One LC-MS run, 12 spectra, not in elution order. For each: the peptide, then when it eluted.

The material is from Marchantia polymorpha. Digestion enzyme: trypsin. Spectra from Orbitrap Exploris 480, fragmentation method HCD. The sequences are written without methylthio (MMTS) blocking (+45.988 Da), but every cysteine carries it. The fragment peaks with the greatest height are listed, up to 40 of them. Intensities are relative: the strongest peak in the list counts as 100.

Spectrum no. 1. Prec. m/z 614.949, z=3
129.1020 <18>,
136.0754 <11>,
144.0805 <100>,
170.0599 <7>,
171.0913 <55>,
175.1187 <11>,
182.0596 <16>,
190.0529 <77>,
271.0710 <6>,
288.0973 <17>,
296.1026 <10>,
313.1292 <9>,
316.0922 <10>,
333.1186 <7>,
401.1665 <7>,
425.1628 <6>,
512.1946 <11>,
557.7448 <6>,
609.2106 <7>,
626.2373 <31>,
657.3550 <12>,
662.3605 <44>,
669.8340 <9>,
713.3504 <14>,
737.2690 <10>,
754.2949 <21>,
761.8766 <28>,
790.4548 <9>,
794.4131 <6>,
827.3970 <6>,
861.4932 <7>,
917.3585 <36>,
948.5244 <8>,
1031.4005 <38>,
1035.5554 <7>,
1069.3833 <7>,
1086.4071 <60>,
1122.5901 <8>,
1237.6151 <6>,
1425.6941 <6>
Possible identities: {"[Acetyl]-M[Oxidation]MPSTDSSSAKPYNLR": "almost certain, 98%"}
Fragment matches:
136.0754,imm(Y)
175.1187,y1+
190.0529,b1+
401.1665,PSTD internal
662.3605,y5+
669.8340,y12++
713.3504,y13++
761.8766,y14++
790.4548,y6+
827.3970,y15++
861.4932,y7+
948.5244,y8+
1035.5554,y9+
1122.5901,y10+
1237.6151,y11+
1425.6941,y13+
Elution time: 63.5 minutes

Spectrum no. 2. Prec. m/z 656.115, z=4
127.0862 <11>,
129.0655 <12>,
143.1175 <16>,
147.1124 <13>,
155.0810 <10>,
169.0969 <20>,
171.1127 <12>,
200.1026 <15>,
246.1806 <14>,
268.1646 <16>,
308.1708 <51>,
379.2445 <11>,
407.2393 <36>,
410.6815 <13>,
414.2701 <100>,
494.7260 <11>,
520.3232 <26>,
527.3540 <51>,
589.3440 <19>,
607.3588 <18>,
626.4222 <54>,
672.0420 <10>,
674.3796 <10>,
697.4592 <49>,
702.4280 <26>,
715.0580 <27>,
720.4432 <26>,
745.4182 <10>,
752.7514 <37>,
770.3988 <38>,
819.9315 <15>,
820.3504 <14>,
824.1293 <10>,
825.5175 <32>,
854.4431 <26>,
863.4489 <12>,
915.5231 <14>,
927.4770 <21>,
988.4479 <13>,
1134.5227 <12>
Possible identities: {"LGHVLSLPGDLHGQDVSAGAAVLPAVK": "almost certain, 99%"}
Fragment matches:
127.0862,PG-CO internal
129.0655,AG internal
143.1175,a2+
147.1124,y1+
155.0810,PG internal
169.0969,PA internal
171.1127,b2+
200.1026,AGA internal
246.1806,y2+
268.1646,LPG internal
308.1708,b3+
379.2445,a4+
407.2393,b4+
414.2701,y4+
520.3232,b5+
527.3540,y5+
589.3440,b6-H2O+
607.3588,b6+
626.4222,y6+
697.4592,y7+
702.4280,b7-H2O+
720.4432,b7+
770.3988,b15++
819.9315,b16++
825.5175,y9+
854.4431,b17-H2O++
863.4489,b17++
927.4770,b19++
Elution time: 105.0 minutes

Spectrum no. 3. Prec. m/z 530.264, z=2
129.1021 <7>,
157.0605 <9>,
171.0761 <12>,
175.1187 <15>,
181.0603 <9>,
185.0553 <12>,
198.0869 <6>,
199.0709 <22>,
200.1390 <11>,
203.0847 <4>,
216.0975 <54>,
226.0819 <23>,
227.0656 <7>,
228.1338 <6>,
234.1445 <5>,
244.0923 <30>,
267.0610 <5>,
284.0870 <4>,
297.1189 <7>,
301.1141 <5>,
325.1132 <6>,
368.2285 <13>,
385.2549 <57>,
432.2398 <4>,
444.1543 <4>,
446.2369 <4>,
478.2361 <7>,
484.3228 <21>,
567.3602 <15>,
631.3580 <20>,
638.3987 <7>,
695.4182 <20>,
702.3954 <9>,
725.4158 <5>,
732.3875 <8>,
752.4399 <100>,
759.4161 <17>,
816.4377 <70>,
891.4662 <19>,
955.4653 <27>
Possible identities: {"NEGGAM[Oxidation]VPIR": "almost certain, 99%"}
Fragment matches:
175.1187,y1+
216.0975,a2+
226.0819,b2-H2O+
227.0656,b2-NH3+
244.0923,b2+
284.0870,b3-NH3+
301.1141,b3+
368.2285,y3-NH3+
385.2549,y3+
484.3228,y4+
567.3602,y5-CH4SO+
631.3580,y5+
638.3987,y6-CH4SO+
695.4182,y7-CH4SO+
702.3954,y6+
752.4399,y8-CH4SO+
759.4161,y7+
816.4377,y8+
Elution time: 36.6 minutes

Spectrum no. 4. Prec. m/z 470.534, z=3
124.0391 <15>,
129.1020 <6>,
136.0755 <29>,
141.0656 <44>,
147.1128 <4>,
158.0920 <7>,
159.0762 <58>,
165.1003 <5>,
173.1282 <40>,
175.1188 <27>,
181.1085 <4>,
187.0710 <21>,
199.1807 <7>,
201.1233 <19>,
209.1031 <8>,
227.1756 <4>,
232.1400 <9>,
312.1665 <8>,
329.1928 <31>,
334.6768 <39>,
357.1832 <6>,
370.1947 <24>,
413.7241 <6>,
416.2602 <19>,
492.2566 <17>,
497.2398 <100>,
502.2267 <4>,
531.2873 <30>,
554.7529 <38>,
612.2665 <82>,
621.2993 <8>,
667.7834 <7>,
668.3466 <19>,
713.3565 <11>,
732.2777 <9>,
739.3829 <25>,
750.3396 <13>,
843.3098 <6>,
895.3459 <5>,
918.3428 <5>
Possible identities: {"GEDDSREEYPGR": "almost certain, 99%"}
Fragment matches:
136.0755,imm(Y)
158.0920,y1-NH3+
159.0762,a2+
165.1003,y3++
175.1188,y1+
187.0710,b2+
232.1400,y2+
312.1665,y3-NH3+
329.1928,y3+
492.2566,y4+
497.2398,y8++
502.2267,SREE internal
554.7529,y9++
612.2665,y10++
621.2993,y5+
667.7834,y11-H2O++
750.3396,y6+
918.3428,b8+
Likely co-fragmented peptide: SLAHDGLAR, 2+, precursor 470.25. Ions: b2+ 201.1233, y4+ 416.2602, y5+ 531.2873, y6+ 668.3466, y7+ 739.3829
Elution time: 26.1 minutes

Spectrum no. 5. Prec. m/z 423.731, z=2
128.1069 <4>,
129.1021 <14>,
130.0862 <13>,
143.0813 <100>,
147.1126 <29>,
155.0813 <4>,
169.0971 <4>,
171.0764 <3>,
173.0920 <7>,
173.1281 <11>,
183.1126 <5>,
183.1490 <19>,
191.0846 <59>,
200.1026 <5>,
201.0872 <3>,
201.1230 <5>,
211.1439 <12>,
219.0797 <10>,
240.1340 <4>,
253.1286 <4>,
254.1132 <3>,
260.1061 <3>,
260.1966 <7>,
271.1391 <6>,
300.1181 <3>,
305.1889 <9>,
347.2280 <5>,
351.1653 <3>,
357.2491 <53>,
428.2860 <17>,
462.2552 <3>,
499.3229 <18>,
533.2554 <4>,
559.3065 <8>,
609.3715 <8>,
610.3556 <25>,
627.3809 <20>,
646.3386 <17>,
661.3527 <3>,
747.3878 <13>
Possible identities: {"VTSPDSLK": "almost certain, 99%"}
Fragment matches:
129.1021,y1-H2O+
130.0862,y1-NH3+
147.1126,y1+
173.1281,a2+
183.1126,b2-H2O+
201.1230,b2+
260.1966,y2+
300.1181,SPD internal
347.2280,y3+
462.2552,y4+
559.3065,y5+
646.3386,y6+
747.3878,y7+
Likely co-fragmented peptide: SMQAAPIK, 2+, precursor 423.23. Ions: b2+ 219.0797, y3+ 357.2491, y4+ 428.2860, y5+ 499.3229, y6+ 627.3809
Elution time: 29.7 minutes

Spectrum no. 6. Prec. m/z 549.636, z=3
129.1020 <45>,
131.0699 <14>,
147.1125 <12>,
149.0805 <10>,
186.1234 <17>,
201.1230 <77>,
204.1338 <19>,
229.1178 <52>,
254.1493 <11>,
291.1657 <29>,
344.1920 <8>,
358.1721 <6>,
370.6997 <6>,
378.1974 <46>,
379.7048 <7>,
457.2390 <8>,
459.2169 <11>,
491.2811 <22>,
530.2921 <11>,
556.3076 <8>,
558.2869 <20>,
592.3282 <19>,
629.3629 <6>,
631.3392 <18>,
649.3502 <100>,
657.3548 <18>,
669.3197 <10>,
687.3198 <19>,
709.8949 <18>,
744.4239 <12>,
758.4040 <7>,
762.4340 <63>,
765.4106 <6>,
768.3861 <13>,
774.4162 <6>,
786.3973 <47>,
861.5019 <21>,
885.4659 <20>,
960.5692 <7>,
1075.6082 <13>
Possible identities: {"VETGGKDVVLGTLSSGK": "almost certain, 99%"}
Fragment matches:
129.1020,y1-H2O+
147.1125,y1+
186.1234,y2-H2O+
201.1230,a2+
204.1338,y2+
229.1178,b2+
291.1657,y3+
344.1920,TGGK internal
358.1721,GGKD internal
378.1974,y4+
491.2811,y5+
592.3282,y6+
631.3392,y7-H2O+
649.3502,y7+
669.3197,b7-H2O+
709.8949,y15++
744.4239,y8-H2O+
758.4040,a8+
762.4340,y8+
765.4106,y16-H2O++
768.3861,b8-H2O+
774.4162,y16++
786.3973,b8+
861.5019,y9+
885.4659,b9+
960.5692,y10+
Elution time: 57.7 minutes

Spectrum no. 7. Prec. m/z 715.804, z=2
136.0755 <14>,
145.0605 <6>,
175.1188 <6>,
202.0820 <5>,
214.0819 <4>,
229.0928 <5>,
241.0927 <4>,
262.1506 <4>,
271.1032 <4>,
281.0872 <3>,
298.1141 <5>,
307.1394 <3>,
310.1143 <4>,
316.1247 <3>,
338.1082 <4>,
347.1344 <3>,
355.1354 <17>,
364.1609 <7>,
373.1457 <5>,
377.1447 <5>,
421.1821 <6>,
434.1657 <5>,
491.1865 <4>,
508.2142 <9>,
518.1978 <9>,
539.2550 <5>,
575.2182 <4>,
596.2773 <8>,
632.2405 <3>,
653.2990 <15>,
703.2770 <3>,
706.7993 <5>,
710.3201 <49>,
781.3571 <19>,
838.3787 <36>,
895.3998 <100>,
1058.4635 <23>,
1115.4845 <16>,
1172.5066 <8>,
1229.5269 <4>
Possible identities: {"SGGGGGYGGAGGGGGYSR": "almost certain, 99%"}
Fragment matches:
136.0755,imm(Y)
145.0605,b2+
175.1188,y1+
202.0820,b3+
229.0928,GGGG internal
241.0927,b4-H2O+
262.1506,y2+
298.1141,b5-H2O+
316.1247,b5+
355.1354,b6-H2O+
373.1457,b6+
518.1978,b7-H2O+
539.2550,y5+
575.2182,b8-H2O+
596.2773,y6+
632.2405,b9-H2O+
653.2990,y7+
703.2770,b10-H2O+
706.7993,prec-H2O++
710.3201,y8+
781.3571,y9+
838.3787,y10+
895.3998,y11+
1058.4635,y12+
1115.4845,y13+
1172.5066,y14+
1229.5269,y15+
Elution time: 30.4 minutes

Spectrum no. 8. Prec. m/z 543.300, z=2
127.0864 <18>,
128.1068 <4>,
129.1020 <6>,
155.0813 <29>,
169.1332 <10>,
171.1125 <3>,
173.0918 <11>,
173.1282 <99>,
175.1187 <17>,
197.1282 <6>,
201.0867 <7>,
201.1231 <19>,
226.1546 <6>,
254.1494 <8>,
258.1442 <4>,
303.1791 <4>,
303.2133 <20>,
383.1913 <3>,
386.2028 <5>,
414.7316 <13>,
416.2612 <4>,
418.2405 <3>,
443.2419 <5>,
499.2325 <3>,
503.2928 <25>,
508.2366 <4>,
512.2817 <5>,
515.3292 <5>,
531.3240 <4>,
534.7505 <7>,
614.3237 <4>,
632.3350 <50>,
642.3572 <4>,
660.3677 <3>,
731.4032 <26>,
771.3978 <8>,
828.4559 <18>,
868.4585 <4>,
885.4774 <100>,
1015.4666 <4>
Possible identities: {"TVGPVESIQR": "almost certain, 99%"}
Fragment matches:
127.0864,GP-CO internal
155.0813,GP internal
169.1332,PV-CO internal
173.1282,a2+
175.1187,y1+
197.1282,PV internal
201.1231,b2+
254.1494,VGP internal
258.1442,b3+
303.1791,y2+
383.1913,GPVE internal
414.7316,y7++
416.2612,y3+
443.2419,y8++
503.2928,y4+
614.3237,y5-H2O+
632.3350,y5+
731.4032,y6+
828.4559,y7+
868.4585,y8-NH3+
885.4774,y8+
Elution time: 45.7 minutes

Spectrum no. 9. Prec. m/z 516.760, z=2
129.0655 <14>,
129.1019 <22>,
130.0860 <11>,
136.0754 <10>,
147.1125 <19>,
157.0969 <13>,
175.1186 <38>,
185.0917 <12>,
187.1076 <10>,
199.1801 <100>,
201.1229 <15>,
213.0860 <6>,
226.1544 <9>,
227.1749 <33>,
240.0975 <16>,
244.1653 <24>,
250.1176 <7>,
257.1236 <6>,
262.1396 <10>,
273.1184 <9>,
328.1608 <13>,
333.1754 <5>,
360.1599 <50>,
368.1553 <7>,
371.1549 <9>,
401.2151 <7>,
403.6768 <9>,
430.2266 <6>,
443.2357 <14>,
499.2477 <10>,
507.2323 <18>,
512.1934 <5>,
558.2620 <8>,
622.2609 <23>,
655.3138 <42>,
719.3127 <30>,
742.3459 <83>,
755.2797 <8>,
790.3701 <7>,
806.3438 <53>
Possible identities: {"LISPDNM[Oxidation]AR": "almost certain, 99%"}
Fragment matches:
157.0969,SP-CO internal
175.1186,y1+
185.0917,SP internal
199.1801,a2+
201.1229,IS internal
213.0860,PD internal
227.1749,b2+
328.1608,y6-CH4SO++
360.1599,y6++
403.6768,y7++
443.2357,y4-CH4SO+
507.2323,y4+
558.2620,y5-CH4SO+
622.2609,y5+
655.3138,y6-CH4SO+
719.3127,y6+
742.3459,y7-CH4SO+
806.3438,y7+
Elution time: 33.7 minutes

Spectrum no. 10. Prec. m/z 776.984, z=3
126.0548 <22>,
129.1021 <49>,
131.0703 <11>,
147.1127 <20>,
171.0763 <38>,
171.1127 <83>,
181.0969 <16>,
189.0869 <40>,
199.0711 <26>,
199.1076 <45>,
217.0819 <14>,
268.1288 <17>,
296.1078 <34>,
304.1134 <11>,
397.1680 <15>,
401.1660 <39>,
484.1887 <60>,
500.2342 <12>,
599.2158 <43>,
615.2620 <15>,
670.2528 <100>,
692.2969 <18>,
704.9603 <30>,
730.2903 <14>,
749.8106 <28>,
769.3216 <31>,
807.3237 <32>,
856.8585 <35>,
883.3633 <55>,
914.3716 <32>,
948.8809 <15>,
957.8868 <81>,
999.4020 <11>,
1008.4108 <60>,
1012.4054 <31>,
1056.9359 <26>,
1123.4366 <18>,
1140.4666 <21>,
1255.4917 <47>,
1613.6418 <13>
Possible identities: {"ESPTSDVDDKDQENVADSTCK": "almost certain, 99%"}
Fragment matches:
129.1021,y1-H2O+
147.1127,y1+
171.1127,VA internal
181.0969,PT-H2O internal
189.0869,a2+
199.0711,b2-H2O+
199.1076,PT internal
217.0819,b2+
296.1078,y2+
304.1134,TSD internal
397.1680,b4-H2O+
401.1660,PTSD internal
484.1887,y4+
500.2342,PTSDV internal
599.2158,y5+
615.2620,PTSDVD internal
670.2528,y6+
692.2969,y12++
704.9603,y19+++
749.8106,y13++
769.3216,y7+
807.3237,y14++
856.8585,y15++
883.3633,y8+
914.3716,y16++
948.8809,y17-H2O++
957.8868,y17++
999.4020,y18-H2O++
1008.4108,y18++
1012.4054,y9+
1056.9359,y19++
1123.4366,y10-NH3+
1140.4666,y10+
1255.4917,y11+
1613.6418,y14+
Elution time: 51.4 minutes

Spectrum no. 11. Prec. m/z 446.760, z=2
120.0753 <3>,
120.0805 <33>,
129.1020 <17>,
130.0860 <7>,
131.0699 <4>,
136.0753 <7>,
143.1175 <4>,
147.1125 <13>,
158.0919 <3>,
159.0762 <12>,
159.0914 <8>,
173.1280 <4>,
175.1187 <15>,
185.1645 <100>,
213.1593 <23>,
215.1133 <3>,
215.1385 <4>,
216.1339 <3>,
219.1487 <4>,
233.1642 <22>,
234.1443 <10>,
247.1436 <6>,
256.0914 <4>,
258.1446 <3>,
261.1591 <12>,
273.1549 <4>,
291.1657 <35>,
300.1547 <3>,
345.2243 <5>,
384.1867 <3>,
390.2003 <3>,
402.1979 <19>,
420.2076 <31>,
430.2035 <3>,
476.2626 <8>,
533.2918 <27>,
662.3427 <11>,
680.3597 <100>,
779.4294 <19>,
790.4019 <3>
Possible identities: {"LVFLEGSK": "almost certain, 99%"}
Fragment matches:
120.0805,imm(F)
129.1020,y1-H2O+
130.0860,y1-NH3+
147.1125,y1+
185.1645,a2+
213.1593,b2+
216.1339,y2-H2O+
219.1487,VF-CO internal
233.1642,FL-CO internal
234.1443,y2+
247.1436,VF internal
258.1446,y5-H2O++
261.1591,FL internal
273.1549,y3-H2O+
291.1657,y3+
300.1547,LEG internal
390.2003,FLE internal
402.1979,y4-H2O+
420.2076,y4+
533.2918,y5+
662.3427,y6-H2O+
680.3597,y6+
779.4294,y7+
Elution time: 66.6 minutes

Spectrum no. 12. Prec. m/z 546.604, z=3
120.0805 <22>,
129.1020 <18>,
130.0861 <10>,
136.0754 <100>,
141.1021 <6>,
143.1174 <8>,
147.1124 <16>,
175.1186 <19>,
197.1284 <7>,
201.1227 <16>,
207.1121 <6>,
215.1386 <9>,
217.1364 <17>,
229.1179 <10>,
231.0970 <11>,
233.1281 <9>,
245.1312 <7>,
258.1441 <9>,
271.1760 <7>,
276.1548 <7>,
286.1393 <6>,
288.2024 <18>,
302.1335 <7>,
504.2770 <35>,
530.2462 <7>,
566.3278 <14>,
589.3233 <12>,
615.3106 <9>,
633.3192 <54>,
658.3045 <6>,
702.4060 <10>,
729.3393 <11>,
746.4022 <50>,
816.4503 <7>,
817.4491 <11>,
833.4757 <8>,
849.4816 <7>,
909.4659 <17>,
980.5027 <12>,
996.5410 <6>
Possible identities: {"VETEAQAYLESEIR": "almost certain, 99%"}
Fragment matches:
136.0754,imm(Y)
175.1186,y1+
201.1227,a2+
229.1179,b2+
231.0970,ET internal
271.1760,y2-NH3+
288.2024,y2+
302.1335,TEA internal
504.2770,y4+
530.2462,b5+
615.3106,y5-H2O+
633.3192,y5+
658.3045,b6+
729.3393,b7+
746.4022,y6+
909.4659,y7+
980.5027,y8+
Elution time: 85.7 minutes